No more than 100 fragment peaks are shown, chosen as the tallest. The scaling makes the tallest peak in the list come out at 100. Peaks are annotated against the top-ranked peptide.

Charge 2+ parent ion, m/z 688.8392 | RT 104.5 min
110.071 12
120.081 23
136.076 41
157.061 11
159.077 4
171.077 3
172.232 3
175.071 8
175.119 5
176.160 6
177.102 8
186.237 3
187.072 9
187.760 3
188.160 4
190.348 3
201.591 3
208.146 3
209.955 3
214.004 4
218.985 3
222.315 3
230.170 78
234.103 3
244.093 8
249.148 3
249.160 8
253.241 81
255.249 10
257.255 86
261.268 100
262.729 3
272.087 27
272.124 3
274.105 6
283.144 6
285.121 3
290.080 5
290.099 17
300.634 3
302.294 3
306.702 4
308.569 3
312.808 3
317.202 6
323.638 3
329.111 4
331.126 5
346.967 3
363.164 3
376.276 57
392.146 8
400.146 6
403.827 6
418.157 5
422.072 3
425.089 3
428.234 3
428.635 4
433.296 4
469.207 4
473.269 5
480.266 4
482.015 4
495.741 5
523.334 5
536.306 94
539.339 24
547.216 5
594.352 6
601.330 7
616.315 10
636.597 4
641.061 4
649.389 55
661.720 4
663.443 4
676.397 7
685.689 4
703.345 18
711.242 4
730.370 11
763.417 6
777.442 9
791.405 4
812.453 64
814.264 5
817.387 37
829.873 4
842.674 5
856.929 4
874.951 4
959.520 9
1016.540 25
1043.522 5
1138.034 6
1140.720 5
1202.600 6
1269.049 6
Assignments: 376.28 -> y1, 536.31 -> y2, 649.39 -> y3, 812.45 -> y4, 959.52 -> y5, 480.27 -> y5²⁺, 1016.54 -> y6, 1202.60 -> y8, 175.07 -> b2, 290.10 -> b3, 418.16 -> b5, 157.06 -> b2-H2O, 272.09 -> b3-H2O, 400.15 -> b5-H2O, 547.22 -> b6-H2O, 244.09 -> int(DAG), 274.11 -> int(SDA), 331.13 -> int(SDAG), 120.08 -> F immonium, 136.08 -> Y immonium, 230.17 -> intact tag
Likeliest peptide: SSDAGFYIC[Carbamidomethyl]K[TMT6plex] (0.99)
Molecular formula: C58[13C]4H94N13[15N]O19S; Calculated monoisotopic mass: 1375.6645 Da; Precursor error: -0.5 ppm; Intensity explained: 45%; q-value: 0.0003; Protein match: Neural cell adhesion molecule (MGAL_10B029499, A0A8B6EE91); Protein positions: 381-390; Organism: Mytilus galloprovincialis; Order not fixed by the main ion series: none

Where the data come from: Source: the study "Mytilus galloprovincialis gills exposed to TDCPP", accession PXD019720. The sample was obtained from Mytilus galloprovincialis. Sample conditions: run type: fraction series; material: gills; mixed conditions: control, solvent control (acetone) and TDCPP 10 µg/L at 7 and 28 days; extract: high pH reversed-phase peptide fraction; fraction: fraction 3. Cleavage enzyme: trypsin. Measured on LTQ Orbitrap Elite.